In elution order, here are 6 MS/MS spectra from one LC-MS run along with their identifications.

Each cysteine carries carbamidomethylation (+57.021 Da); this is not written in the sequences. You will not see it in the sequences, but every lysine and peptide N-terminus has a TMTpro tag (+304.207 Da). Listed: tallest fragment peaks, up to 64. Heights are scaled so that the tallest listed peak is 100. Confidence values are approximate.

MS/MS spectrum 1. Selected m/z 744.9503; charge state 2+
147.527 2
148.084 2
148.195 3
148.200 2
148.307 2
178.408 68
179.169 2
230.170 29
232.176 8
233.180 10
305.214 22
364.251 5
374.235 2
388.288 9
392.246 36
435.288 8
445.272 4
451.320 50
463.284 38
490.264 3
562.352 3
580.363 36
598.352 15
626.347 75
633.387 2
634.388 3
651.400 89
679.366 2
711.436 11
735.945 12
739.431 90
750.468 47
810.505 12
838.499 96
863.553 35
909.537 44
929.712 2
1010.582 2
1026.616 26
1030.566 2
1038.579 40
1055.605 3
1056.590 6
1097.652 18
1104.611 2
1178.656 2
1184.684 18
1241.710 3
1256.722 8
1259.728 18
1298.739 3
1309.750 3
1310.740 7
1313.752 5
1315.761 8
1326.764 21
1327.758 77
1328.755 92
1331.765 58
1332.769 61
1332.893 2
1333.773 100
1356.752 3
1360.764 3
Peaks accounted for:
451.320 → y1 +K
580.363 → y2 +E
651.400 → y3 +A
750.468 → y4 +V
863.553 → y5 +L
1026.616 → y6 +Y
1097.652 → y7 +A
392.246 → b1 +S
463.284 → b2 +A
626.347 → b3 +Y
739.431 → b4 +L
838.499 → b5 +V
909.537 → b6 +A
1038.579 → b7 +E
562.352 → y2-18
633.387 → y3-18
445.272 → b2-18
364.251 → a1
435.288 → a2
598.352 → a3
711.436 → a4
810.505 → a5
1010.582 → a7
735.945 → precursor-18^2
305.214 → whole tag
First choice: SAYLVAEK, probability 99%
Chemical formula: C56[13C]14H115N11[15N]4O19

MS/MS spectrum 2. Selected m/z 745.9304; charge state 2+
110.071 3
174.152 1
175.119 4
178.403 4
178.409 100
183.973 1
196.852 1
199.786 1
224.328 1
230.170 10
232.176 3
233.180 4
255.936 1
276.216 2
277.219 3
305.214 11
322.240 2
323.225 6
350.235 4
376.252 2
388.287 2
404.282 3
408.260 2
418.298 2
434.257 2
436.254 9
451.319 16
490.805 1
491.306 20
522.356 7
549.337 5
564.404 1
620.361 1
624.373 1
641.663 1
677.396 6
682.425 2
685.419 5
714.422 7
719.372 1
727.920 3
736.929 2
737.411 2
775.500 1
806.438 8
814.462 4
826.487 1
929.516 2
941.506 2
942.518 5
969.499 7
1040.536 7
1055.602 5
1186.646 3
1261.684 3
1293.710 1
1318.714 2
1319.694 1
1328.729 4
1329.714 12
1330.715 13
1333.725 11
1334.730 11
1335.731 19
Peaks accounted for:
451.319 → y1 +K
522.356 → y2 +A
685.419 → y3 +Y
814.462 → y4 +E
942.518 → y5 +Q
1055.602 → y6 +L
436.254 → b1 +M
549.337 → b2 +L
677.396 → b3 +Q
806.438 → b4 +E
969.499 → b5 +Y
1040.536 → b6 +A
408.260 → a1
941.506 → a5
736.929 → precursor-18^2
737.411 → precursor-17^2
305.214 → whole tag
First choice: MLQEYAK, probability 99%
Chemical formula: C55[13C]14H113N11[15N]4O18S | Protein: Exportin-2 (CSE1L, P55060) | Location: 412-418

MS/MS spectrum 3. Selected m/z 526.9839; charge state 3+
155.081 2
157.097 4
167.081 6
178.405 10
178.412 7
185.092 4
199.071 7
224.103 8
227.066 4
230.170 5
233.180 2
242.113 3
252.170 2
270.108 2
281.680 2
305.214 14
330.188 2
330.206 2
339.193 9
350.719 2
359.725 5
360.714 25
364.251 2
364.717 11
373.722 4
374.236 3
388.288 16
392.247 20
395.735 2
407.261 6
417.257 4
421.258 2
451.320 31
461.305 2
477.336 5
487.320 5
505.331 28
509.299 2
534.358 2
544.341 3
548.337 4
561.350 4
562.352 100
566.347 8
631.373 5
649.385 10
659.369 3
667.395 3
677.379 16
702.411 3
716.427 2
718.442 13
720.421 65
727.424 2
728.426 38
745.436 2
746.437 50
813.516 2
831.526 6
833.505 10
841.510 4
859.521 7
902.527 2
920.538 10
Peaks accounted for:
451.320 → y1 +K
566.347 → y2 +D
649.385 → y3 +T(-18.01)
720.421 → y4 +A
360.714 → y4^2
833.505 → y5 +L
417.257 → y5^2
920.538 → y6 +S
509.299 → y7^2 +P
392.247 → b1 +S
505.331 → b2 +L
562.352 → b3 +G
746.437 → b5 +PS
859.521 → b6 +L
548.337 → y2-18
631.373 → y3-18
702.411 → y4-18
902.527 → y6-18
487.320 → b2-18
544.341 → b3-18
728.426 → b5-18
841.510 → b6-18
364.251 → a1
477.336 → a2
534.358 → a3
718.442 → a5
831.526 → a6
155.081 → int. GP
157.097 → int. PS-28
167.081 → int. PS-18
185.092 → int. PS
199.071 → int. T(-18.01)D
224.103 → int. GPS-18
242.113 → int. GPS
270.108 → int. AT(-18.01)D
305.214 → whole tag
First choice: SLGPSLAT(-18.01)DK, probability 85%
Chemical formula: C58[13C]14H121N13[15N]4O21 | Protein: Thioredoxin-related transmembrane protein 1 (TMX1, Q9H3N1) | Location: 270-279

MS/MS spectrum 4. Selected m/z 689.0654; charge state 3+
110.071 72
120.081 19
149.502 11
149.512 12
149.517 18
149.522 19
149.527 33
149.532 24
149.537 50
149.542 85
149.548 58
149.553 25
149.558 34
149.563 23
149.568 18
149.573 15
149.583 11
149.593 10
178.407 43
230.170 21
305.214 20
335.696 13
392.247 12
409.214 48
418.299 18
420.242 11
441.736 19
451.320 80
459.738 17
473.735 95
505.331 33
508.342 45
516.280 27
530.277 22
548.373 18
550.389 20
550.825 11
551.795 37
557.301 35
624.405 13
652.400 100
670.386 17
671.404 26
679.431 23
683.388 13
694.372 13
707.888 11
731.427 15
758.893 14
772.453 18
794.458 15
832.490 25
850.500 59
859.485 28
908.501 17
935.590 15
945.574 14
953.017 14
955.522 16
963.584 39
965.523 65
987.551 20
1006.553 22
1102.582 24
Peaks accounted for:
451.320 → y1 +K
550.389 → y2 +V
679.431 → y3 +E
794.458 → y4 +D
908.501 → y5 +N
965.523 → y6 +G
1102.582 → y7 +H
551.795 → y7^2
392.247 → b1 +S
505.331 → b2 +L
652.400 → b3 +F
850.500 → b5 +PT
963.584 → b6 +I
550.825 → b7^2 +H
832.490 → b5-18
945.574 → b6-18
624.405 → a3
935.590 → a6
683.388 → precursor-17^3
110.071 → immonium H
120.081 → immonium F
305.214 → whole tag
First choice: SLFPTIHGNDEVK, probability 90%
Chemical formula: C81[13C]14H151N19[15N]4O27 | Protein: DNA replication licensing factor MCM6 (MCM6, Q14566) | Location: 353-365

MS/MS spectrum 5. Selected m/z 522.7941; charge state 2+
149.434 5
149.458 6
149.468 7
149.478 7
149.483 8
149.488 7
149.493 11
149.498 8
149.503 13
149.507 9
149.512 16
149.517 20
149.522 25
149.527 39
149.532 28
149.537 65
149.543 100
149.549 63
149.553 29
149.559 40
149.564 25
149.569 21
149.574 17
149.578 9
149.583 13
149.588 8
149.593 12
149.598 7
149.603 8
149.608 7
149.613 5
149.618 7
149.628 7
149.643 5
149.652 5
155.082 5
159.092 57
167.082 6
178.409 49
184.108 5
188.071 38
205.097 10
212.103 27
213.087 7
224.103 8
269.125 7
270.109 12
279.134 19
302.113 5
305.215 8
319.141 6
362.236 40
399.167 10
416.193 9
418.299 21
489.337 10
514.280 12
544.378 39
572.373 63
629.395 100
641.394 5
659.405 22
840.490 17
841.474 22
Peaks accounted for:
205.097 → y1 +W
319.141 → y2 +N
416.193 → y3 +P
362.236 → b1 +G
572.373 → b3 +PL
629.395 → b4 +G
840.490 → b6 +PN
302.113 → y2-17
399.167 → y3-17
544.378 → a3
514.280 → precursor-17^2
269.125 → int. GPN
159.092 → immonium W
305.215 → whole tag
First choice: GPLGPNW, probability 95%
Chemical formula: C43[13C]7H74N10[15N]2O12

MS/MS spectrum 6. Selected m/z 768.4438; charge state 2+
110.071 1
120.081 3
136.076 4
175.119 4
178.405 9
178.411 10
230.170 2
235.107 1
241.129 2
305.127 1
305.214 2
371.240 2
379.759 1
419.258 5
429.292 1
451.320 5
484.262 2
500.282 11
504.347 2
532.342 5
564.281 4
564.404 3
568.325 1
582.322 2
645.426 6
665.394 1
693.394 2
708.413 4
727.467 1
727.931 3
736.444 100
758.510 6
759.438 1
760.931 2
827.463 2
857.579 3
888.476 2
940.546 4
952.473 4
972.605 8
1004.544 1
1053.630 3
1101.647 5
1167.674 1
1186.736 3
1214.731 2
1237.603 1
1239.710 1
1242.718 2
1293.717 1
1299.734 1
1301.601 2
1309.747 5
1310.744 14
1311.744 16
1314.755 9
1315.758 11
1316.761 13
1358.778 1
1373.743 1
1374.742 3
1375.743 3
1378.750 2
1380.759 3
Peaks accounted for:
175.119 → y1 +R
564.281 → y4 +EIM(+15.99)
1004.544 → y8
419.258 → b1 +N
532.342 → b2 +I
645.426 → b3 +L
758.510 → b4 +L
857.579 → b5 +V
972.605 → b6 +D
1101.647 → b7 +E
1214.731 → b8 +I
305.127 → y2-17
371.240 → y3-64
500.282 → y4-64
827.463 → y7-64
940.546 → y8-64
1053.630 → y9-64
504.347 → a2
1186.736 → a8
736.444 → precursor-64^2
759.438 → precursor-18^2
305.214 → whole tag
First choice: NILLVDEIM(+15.99)R, probability 99%
Chemical formula: C61[13C]7H119N15[15N]2O20S

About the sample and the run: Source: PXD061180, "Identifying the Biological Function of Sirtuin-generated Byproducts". Derived from Homo sapiens. HCT116 NP-40 lysates treated 30 min with 1 mM metabolite or water, heated 48-58 °C, soluble fraction pooled, SP3 trypsin/LysC digestion, TMTpro labelling, basic RP fractionation (12 fractions), nanoLC-MS/MS on Orbitrap Fusion Lumos, HCD MS2. The sample: strain: HCT116; material: cell lysate; extract: soluble fraction after 48-58 °C heat gradient; multiplexed treatments: water control, O-acetyl-ADP-ribose, ADP-ribose, nicotinamide, NAD, AMP (1 mM each). enzyme=trypsin. Instrument used: Orbitrap Fusion Lumos. Fragmentation used: HCD.